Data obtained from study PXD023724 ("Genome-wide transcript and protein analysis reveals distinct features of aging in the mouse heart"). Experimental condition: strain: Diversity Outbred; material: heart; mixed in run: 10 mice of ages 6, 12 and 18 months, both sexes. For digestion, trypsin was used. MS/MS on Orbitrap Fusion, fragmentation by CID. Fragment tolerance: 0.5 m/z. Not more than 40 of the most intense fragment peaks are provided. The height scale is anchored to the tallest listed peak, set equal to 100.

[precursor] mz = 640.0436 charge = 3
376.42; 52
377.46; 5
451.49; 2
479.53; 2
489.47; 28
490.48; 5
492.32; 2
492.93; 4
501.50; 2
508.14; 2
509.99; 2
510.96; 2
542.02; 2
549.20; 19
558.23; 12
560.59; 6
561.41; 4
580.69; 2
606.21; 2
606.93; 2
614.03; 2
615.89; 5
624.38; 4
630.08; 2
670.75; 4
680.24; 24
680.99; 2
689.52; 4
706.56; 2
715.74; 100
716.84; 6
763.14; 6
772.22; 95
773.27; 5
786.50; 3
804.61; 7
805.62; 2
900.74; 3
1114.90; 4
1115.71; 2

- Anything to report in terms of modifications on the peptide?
  Yes. On the peptide: a TMT 6/10/11-plex tag on the N-terminus and a TMT 6/10/11-plex tag on K13.

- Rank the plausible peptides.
  1. (tmt)-VVLETETLDEAIK(tmt) (99%)

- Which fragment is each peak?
  376.42 [y1], 377.46 [y1 isotope], 489.47 [y2], 490.48 [y2 isotope], 509.99 [y7++], 549.20 [b8-H2O++], 558.23 [b8++], 560.59 [y3], 670.75 [b4], 680.24 [b10++], 706.56 [b11-H2O++], 715.74 [b11++], 763.14 [b12-H2O++], 772.22 [b12++], 804.61 [y5], 805.62 [y5 isotope], 900.74 [b6], 1114.90 [b8], 1115.71 [b8 isotope]

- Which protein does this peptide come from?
  Methylmalonate-semialdehyde/malonate-semialdehyde dehydrogenase [acylating], mitochondrial (Aldh6a1, Q9EQ20), residues 424 to 436.